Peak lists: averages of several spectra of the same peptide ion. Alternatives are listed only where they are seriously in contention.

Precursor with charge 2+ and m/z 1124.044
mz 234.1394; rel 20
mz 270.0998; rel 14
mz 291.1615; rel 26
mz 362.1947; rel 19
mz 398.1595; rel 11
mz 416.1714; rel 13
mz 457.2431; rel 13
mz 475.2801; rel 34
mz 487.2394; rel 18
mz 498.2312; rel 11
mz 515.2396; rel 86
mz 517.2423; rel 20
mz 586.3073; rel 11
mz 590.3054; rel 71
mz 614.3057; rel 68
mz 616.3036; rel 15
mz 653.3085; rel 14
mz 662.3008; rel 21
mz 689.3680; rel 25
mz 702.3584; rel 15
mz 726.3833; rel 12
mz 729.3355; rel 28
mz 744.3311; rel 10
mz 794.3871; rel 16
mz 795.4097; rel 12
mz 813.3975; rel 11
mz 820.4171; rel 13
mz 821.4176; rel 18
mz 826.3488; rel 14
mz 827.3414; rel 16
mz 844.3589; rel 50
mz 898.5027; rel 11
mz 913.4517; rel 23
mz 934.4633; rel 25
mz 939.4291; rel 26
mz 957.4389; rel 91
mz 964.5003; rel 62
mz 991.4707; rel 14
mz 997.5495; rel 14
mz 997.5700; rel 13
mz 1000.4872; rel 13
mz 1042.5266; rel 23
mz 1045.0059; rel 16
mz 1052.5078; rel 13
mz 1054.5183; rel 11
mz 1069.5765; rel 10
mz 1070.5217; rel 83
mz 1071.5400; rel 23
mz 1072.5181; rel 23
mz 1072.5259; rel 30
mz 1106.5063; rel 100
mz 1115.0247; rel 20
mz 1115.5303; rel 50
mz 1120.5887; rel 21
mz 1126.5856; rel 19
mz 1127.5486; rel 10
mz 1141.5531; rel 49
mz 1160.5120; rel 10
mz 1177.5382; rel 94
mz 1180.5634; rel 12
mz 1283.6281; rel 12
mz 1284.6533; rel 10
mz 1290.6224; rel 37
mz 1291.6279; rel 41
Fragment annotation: 1106.5063 = y11, 1177.5382 = y12, 957.4389 = b9, 515.2396 = b5, 1070.5217 = b10, 590.3054 = y6, 614.3057 = b6, 844.3589 = b8, 1115.5303 = precursor-NH3++, 1141.5531 = b11, 1291.6279 = y13 isotope, 1290.6224 = y13, 475.2801 = y5, 1072.5259 = b10 2nd isotope, 729.3355 = b7, 939.4291 = b9-H2O, 291.1615 = y3, 934.4633 = y9, 689.3680 = y7, 1071.5400 = b10 isotope, 1042.5266 = a10, 1115.0247 = precursor-H2O++, 234.1394 = y2, 362.1947 = y4, 487.2394 = a5, 1045.0059 = y20++, 827.3414 = b8-NH3, 702.3584 = y14++, 826.3488 = b8-H2O, 270.0998 = b3-H2O, 991.4707 = y10, 1052.5078 = b10-H2O, 416.1714 = b4, 820.4171 = y8, 398.1595 = b4-H2O, 586.3073 = a6, 1160.5120 = y12-NH3
Leading candidate: ASEQVVDDLLAN[Deamidated]GNMVDLAGSK, 98%
Modifications: deamidation on N12; Calculated monoisotopic mass: 2246.0736 Da; Matched intensity: 75%; Bond coverage: 18 of 21

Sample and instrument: The sample is from Zea mays. Fragmentation: CID.